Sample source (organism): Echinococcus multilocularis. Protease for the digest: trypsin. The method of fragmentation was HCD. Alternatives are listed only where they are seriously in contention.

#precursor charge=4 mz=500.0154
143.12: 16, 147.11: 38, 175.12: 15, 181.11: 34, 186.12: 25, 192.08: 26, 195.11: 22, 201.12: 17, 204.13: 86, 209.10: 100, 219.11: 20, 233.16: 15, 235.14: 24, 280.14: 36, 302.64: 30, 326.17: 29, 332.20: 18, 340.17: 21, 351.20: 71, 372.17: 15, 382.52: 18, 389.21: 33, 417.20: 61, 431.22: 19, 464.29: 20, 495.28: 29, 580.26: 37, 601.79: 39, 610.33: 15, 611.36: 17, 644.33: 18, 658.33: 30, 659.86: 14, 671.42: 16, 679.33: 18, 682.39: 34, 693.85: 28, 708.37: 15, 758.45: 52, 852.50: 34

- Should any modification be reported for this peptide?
  No modification to report.

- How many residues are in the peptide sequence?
  18 residues.

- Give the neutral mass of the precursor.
  (m/z − 1.00728) × 4 = 1996.032 Da.

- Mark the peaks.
  147.11	y1
181.11	a2
186.12	y2-H2O
201.12	int. VT
204.13	y2
209.10	b2
219.11	int. AF
280.14	b3
332.20	int. IAF
340.17	b6++
351.20	y3
372.17	int. AHY
382.52	b10+++
389.21	a4
417.20	b4
431.22	b8-H2O++
464.29	y4
495.28	y9++
580.26	b5
601.79	b11++
610.33	y11++
611.36	y5
658.33	b12++
659.86	y12++
679.33	b6
682.39	y6
693.85	b13++
852.50	y8

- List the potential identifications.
  AHAHYVVTEHGIAFLFGK (near certain)

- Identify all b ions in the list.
  b2, b3, b4, b5, b6, b10, b11, b12 and b13.

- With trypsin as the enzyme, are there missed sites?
  Zero missed sites.